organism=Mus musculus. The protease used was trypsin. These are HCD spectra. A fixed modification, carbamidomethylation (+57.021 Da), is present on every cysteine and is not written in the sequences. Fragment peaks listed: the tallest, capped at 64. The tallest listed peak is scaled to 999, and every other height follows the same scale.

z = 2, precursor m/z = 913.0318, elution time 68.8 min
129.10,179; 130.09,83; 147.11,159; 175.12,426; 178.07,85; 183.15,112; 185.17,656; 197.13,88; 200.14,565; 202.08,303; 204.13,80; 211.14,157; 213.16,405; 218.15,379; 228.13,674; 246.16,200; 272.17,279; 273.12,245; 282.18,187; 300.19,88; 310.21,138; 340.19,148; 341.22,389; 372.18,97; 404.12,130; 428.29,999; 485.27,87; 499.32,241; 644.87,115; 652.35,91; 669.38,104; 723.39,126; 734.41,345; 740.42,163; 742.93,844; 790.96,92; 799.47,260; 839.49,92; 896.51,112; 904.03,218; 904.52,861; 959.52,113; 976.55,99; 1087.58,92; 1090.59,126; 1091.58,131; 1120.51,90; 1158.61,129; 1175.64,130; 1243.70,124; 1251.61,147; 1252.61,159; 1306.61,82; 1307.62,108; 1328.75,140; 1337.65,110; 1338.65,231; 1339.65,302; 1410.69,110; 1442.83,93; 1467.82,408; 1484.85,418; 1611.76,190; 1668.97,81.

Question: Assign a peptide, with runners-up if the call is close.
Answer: NLLPVLAQHVAGPSRPR
How sure: 0.99

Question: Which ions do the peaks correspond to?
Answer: y1 (175.12); int(LP-CO) (183.15); int(VL-CO) (185.17); int(PV) (197.13); a2 (200.14); int(LP) (211.14); int(VL) (213.16); b2 (228.13); y2 (272.17); int(LPV) (310.21); b3 (341.22); y12++ (644.87); y6-NH3 (652.35); y6 (669.38); y7-NH3 (723.39); y14-NH3++ (734.41); y7 (740.42); y14++ (742.93); y15-NH3++ (790.96); y15++ (799.47); y8 (839.49); parent-H2O++ (904.03); parent-NH3++ (904.52); y9-NH3 (959.52); y9 (976.55); y10-NH3 (1087.58); y11-NH3 (1158.61); y11 (1175.64); y14-NH3 (1467.82); y14 (1484.85)

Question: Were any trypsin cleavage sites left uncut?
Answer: None.

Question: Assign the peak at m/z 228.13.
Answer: The peak at m/z 228.13 is assigned to b2, which represents the first 2 residues (NL), charge 1+.